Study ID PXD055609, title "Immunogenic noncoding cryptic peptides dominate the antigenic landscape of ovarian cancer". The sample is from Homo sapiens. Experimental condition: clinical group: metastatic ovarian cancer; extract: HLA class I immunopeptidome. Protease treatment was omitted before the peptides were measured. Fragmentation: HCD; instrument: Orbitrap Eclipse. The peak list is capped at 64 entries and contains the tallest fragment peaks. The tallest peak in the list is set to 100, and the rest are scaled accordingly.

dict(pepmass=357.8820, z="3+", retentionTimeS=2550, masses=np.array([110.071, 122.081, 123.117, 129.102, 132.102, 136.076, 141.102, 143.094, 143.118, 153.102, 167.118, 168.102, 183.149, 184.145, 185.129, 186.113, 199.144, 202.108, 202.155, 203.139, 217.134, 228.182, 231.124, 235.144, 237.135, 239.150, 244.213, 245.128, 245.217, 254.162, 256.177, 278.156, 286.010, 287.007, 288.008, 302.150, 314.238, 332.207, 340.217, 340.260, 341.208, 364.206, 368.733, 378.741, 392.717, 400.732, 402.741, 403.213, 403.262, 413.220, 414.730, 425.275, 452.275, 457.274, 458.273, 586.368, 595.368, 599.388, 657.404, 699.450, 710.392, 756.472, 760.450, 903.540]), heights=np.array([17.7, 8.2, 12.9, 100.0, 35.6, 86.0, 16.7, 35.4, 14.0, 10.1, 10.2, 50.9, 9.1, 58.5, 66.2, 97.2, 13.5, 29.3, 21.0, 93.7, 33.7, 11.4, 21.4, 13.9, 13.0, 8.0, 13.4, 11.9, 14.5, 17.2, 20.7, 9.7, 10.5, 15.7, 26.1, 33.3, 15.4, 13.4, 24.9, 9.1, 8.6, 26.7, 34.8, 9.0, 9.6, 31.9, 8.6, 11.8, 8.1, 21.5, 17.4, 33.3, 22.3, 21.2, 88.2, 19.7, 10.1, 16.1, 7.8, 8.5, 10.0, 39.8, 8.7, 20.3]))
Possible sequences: {"APFGLKPRSV": 0.90}
PTMs: none
Monoisotopic mass: 1070.6237 Da
Precursor error: +0.5 ppm
Matched intensity: 14%
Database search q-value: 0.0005
Protein match: Leucine-rich repeat and calponin homology domain-containing protein 1 (LRCH1, Q9Y2L9)
Residues: 543-552
Species: Homo sapiens
Observed mass: 1070.624 Da
Order taken from the database: A1-P2, P7-V10
Fragment assignments:
141.102  a2
378.741  y7++
452.275  y8++
458.273  y4
586.368  y5
699.450  y6
756.472  y7
903.540  y8